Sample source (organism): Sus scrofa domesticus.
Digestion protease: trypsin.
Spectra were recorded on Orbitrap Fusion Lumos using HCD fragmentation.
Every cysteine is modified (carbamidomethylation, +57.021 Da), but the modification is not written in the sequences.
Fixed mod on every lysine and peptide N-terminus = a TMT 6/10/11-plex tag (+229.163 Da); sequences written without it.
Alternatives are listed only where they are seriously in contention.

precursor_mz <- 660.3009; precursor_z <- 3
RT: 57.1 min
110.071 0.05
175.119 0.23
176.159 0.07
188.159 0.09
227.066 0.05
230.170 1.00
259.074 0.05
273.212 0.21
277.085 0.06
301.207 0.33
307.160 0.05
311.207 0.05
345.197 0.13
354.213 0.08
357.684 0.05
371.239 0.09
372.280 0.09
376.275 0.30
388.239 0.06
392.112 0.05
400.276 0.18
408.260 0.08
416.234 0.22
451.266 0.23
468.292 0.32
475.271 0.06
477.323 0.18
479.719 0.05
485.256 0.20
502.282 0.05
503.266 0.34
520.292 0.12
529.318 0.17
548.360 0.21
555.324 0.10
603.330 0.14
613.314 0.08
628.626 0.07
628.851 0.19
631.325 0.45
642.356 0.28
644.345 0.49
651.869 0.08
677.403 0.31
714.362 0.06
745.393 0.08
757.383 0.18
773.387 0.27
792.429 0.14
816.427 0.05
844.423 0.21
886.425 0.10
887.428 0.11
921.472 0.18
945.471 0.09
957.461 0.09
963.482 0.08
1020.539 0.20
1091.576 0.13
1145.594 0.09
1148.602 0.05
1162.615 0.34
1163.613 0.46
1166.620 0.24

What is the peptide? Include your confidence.
  DASQM(ox)EDAEDSSPPVR: secure

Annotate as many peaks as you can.
y1+ +R: 175.119
y3+ +PV: 371.239
y4+ +P: 468.292
y5+ +S: 555.324
y6+ +S: 642.356
y7+ +D: 757.383
y8+ +E: 886.425
y9+ +A: 957.461
b1+ +D: 345.197
b2+ +A: 416.234
b3+ +S: 503.266
b4+ +Q: 631.325
y3-NH3+: 354.213
y4-NH3+: 451.266
b3-H2O+: 485.256
b4-H2O+: 613.314
b5-CH4SO+: 714.362
a2+: 388.239
a3+: 475.271
a4+: 603.330
internal-M(ox)ED: 392.112
cleaved tag: 230.170
Likely co-fragmented peptide: AVEDEATK [z=2] - y1+ 376.275, b2+ 400.276, y2+ 477.323, b3+ 529.318, y3+ 548.360, b4+ 644.345, y4+ 677.403, b5+ 773.387, y5+ 792.429, b6+ 844.423, y6+ 921.472, b7+ 945.471, y7+ 1020.539